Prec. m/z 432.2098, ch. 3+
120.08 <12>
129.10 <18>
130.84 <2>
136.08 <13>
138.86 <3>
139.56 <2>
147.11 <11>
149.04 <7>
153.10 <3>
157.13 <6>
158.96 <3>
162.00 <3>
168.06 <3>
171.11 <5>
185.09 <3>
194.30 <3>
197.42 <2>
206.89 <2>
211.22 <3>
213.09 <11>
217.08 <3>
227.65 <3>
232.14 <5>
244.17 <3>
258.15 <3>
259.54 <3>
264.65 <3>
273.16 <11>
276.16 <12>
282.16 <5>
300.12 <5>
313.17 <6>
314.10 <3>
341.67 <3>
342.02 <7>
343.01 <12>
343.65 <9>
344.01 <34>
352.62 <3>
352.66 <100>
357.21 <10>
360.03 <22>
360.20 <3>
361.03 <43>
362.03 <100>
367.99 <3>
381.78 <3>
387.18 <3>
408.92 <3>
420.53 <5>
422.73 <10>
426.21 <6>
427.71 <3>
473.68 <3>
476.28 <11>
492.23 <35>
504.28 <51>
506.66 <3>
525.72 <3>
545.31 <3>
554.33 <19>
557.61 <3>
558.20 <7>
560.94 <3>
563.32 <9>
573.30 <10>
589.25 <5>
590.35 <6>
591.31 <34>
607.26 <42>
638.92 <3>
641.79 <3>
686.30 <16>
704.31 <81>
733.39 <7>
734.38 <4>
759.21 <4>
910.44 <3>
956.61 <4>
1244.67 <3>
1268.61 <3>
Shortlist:
* KLDFSPDSEEK [very strong]
Chemical formula: C56H87N13O22; Precursor mass error: -1.0 ppm; Matched intensity: 54%; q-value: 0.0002
Annotation: 120.08 -> Imm-F | 129.10 -> y1-H2O | 147.11 -> y1 | 185.09 -> int. SP | 213.09 -> int. PD | 217.08 -> int. SE | 258.15 -> y2-H2O | 276.16 -> y2 | 300.12 -> int. SPD | 343.65 -> y6-H2O 2+ | 352.66 -> y6 2+ | 357.21 -> b3 | 387.18 -> y3-H2O | 426.21 -> prec-H2O 3+ | 476.28 -> a4 | 492.23 -> y4 | 504.28 -> b4 | 558.20 -> int. PDSEE | 563.32 -> a5 | 573.30 -> b5-H2O | 589.25 -> y5-H2O | 591.31 -> b5 | 607.26 -> y5 | 686.30 -> y6-H2O | 704.31 -> y6

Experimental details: The sample under study is from Schizosaccharomyces pombe. Tandem affinity purification of Cwf28-TAP complexes; DTT reduction, iodoacetamide alkylation, overnight trypsin digestion, C18 microtip cleanup; nanoLC C18 60-min gradient on Orbitrap Elite, DDA Top15 HCD; technical duplicates; MaxQuant iBAQ. The sample: strain: h- cwf28-TAP::KanMX4; genotype: Cwf28 C-terminally TAP-tagged; material: tandem affinity purification eluate from cells; treatment: bait: Cwf28-TAP; medium: YE + 5S, 32 °C; extract: tandem affinity purification, tryptic digest. The protease used was trypsin. Fragmentation: HCD; instrument: LTQ Orbitrap Elite.